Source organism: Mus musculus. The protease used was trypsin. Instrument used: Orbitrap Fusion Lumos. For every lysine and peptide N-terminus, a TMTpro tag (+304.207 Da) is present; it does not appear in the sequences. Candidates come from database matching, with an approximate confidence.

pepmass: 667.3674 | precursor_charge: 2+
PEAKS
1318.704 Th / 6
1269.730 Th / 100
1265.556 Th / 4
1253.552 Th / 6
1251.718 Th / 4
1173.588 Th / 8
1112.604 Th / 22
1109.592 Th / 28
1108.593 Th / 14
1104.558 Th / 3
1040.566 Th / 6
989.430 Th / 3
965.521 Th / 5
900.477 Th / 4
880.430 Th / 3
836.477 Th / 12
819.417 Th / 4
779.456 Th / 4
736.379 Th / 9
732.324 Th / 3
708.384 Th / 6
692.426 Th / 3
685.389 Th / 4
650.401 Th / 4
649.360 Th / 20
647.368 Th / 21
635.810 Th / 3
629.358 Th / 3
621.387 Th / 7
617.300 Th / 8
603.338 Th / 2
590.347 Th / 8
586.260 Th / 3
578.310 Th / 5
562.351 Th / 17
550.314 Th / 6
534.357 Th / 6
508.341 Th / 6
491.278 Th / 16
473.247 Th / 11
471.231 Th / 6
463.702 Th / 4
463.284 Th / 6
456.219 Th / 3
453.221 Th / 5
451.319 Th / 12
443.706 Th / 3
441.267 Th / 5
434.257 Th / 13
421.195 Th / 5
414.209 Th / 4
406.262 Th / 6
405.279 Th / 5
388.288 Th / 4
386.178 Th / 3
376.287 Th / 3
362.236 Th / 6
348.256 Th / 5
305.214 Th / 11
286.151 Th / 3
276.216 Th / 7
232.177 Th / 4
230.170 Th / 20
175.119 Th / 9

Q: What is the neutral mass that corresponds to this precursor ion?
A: Taking the proton mass 1.00728 off the m/z and then multiplying by 2 gives 1332.720 Da.

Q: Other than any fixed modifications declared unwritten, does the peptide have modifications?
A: Yes (oxidation on M6).

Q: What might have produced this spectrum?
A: EGSASM(+15.99)K, very strong

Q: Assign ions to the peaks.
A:
tag ion	305.214
a1	406.262
b1	434.257
y1	451.319
a2	463.284
b2	491.278
y2-CH4SO	534.357
a3	550.314
b3	578.310
y3-CH4SO	621.387
y3	685.389
y4-CH4SO	692.426
a5	708.384
b5	736.379
y5-CH4SO	779.456
b6-CH4SO	819.417
y6-CH4SO	836.477
y6	900.477